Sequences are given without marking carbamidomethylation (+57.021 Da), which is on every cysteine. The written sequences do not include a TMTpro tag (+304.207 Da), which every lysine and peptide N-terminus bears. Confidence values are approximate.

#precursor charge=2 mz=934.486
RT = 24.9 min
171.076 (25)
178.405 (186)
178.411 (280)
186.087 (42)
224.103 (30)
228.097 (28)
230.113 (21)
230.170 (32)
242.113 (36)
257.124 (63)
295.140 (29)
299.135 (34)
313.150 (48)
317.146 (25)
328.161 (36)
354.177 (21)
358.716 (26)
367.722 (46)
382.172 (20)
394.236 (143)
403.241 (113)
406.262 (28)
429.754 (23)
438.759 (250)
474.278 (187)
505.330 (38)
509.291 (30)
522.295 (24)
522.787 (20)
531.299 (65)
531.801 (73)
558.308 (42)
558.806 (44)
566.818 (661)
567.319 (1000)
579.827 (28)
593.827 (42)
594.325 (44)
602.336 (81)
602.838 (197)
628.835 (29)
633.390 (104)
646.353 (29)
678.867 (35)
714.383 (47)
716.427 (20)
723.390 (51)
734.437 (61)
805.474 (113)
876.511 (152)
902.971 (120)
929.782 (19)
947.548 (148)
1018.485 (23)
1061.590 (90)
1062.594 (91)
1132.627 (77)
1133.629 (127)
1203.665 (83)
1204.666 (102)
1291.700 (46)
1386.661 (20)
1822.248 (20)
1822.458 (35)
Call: TVQTAAANAASTAASSAA
Confidence in the match: 0.99
Alternatives: none found
PTMs: only the fixed ones
Chemical formula: C70[13C]7H131N21[15N]2O30
Calculated monoisotopic mass: 1866.9608 Da
Matched intensity: 20%
Cleavages seen: 10 of 17
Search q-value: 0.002
From protein: Secretory carrier-associated membrane protein 1 (SCAMP1, O15126)
Measured neutral mass: 1866.957 Da
Cleavage: one end was not made by the enzyme
Assignments: y(3)-H2O (230.11); y(4)-H2O (317.15); b(1) (406.26); b(2) (505.33); b(3) (633.39); b(4)-H2O (716.43); b(4) (734.44); b(5) (805.47); b(6) (876.51); b(7) (947.55); b(8) (1061.59); b(8) 13C (1062.59); b(9) (1132.63); b(10) (1203.67); b(10) 13C (1204.67)

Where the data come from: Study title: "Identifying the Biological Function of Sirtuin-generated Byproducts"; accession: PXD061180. Sample: Homo sapiens. Sample conditions: strain: HCT116; material: cell lysate; extract: soluble fraction after 48-58 °C heat gradient; multiplexed treatments: water control, O-acetyl-ADP-ribose, ADP-ribose, nicotinamide, NAD, AMP (1 mM each). Proteins were proteolysed with trypsin. Measured on Orbitrap Fusion Lumos (HCD).